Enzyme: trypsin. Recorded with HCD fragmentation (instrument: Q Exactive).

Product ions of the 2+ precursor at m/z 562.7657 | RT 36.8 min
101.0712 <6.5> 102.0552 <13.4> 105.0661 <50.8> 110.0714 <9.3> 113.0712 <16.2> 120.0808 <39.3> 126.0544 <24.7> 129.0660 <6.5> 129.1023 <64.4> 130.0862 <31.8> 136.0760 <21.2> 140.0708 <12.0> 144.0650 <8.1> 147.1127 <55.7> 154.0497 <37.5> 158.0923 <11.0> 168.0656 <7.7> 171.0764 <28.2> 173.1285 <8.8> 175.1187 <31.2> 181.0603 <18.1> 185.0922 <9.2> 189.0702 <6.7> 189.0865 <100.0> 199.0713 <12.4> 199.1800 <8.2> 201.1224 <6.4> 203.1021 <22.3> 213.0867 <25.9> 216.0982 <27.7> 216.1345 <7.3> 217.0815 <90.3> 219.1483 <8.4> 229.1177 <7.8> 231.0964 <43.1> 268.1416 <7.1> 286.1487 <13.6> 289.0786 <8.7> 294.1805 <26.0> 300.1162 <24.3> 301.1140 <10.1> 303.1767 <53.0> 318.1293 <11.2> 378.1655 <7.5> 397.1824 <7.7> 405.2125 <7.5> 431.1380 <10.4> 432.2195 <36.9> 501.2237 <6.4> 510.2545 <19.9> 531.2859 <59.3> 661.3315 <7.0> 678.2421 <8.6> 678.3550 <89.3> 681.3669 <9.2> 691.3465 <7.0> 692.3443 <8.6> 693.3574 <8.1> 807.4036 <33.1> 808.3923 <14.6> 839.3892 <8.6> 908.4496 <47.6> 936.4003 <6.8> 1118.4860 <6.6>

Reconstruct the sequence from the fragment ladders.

Precursor: m/z 562.7657; charge: 2+; neutral mass: 1123.517 Da.

y-ion ladder, read starting at the C-terminus, from H2O plus a proton (19.018):
y1 175.1187: +156.1009 = R
y2 303.1767: +128.0580 = Q
y3 432.2195: +129.0428 = E
y4 531.2859: +99.0664 = V
y5 678.3550: +147.0691 = F
y6 807.4036: +129.0486 = E
y7 908.4496: +101.0460 = T
End of the y ladder to MH+: 216.07 = possibly D + T, or E + S

b series (read from the N-terminus; start 1.007, a proton):
b2 217.0815: +216.0742 = possibly D + T, or E + S
b3 318.1293: +101.0478 = T

The steps fix [216.0742 Da]TEFVEQR, where a mass stands for residues that they leave open.

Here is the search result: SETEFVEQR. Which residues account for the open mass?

Gap 216.0742 -> SE (216.075)
Its calculated mass is 1123.515 Da, and the precursor gives 1123.517.

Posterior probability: 99%
Annotation:
101.07	imm. Q
102.06	imm. E
120.08	imm. F
158.09	y1-NH3
175.12	y1
189.09	a2
199.07	b2-H2O
201.12	int VE-CO
203.10	int ET-CO
213.09	int ET-H2O
217.08	b2
229.12	int VE
231.10	int ET
286.15	y2-NH3
300.12	b3-H2O
303.18	y2
318.13	b3
378.17	int TEF
432.22	y3
531.29	y4
661.33	y5-NH3
678.36	y5
807.40	y6
908.45	y7